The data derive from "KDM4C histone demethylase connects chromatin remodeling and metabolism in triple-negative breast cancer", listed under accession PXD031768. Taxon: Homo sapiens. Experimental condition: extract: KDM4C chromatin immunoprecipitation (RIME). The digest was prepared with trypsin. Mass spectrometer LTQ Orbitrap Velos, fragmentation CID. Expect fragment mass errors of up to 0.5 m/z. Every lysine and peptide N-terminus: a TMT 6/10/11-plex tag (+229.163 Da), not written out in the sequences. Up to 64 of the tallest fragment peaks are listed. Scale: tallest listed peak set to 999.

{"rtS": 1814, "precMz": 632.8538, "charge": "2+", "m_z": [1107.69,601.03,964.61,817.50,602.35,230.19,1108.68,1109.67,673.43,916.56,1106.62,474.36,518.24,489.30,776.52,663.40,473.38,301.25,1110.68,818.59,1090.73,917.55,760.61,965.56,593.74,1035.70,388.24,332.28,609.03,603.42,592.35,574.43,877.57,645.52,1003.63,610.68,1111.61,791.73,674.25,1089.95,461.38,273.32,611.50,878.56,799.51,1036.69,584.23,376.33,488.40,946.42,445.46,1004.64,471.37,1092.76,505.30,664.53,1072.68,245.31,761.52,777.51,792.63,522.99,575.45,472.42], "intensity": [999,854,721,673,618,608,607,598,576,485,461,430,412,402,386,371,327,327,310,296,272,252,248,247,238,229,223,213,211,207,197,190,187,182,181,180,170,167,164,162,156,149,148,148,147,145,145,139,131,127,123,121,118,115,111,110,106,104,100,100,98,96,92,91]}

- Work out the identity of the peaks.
  273.32: a1 | 301.25: b1 | 332.28: y7(2+) or y3-NH3 | 388.24: b2 | 461.38: a3 | 471.37: b3-H2O | 489.30: b3 | 505.30: y5 | 574.43: a4 | 592.35: y6 | 602.35: b4 | 603.42: b4+i | 663.40: y7 | 664.53: y7+i | 673.43: b5 | 674.25: b5+i | 760.61: b6 | 761.52: b6+i | 776.52: y8 | 777.51: y8+i | 799.51: b7-H2O | 817.50: b7 | 818.59: b7+i | 877.57: y9 | 916.56: b8 | 917.55: b8+i | 964.61: y10 | 965.56: y10+i | 1003.63: b9 | 1004.64: b9+i | 1072.68: b10-H2O | 1090.73: b10

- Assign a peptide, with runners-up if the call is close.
  ASTLASGVSSR [firm, 99%]

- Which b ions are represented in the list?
  b1, b2, b3, b4, b5, b6, b7, b8, b9 and b10.

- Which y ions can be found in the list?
  y5, y6, y7, y8, y9 and y10.

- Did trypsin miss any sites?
  There are none.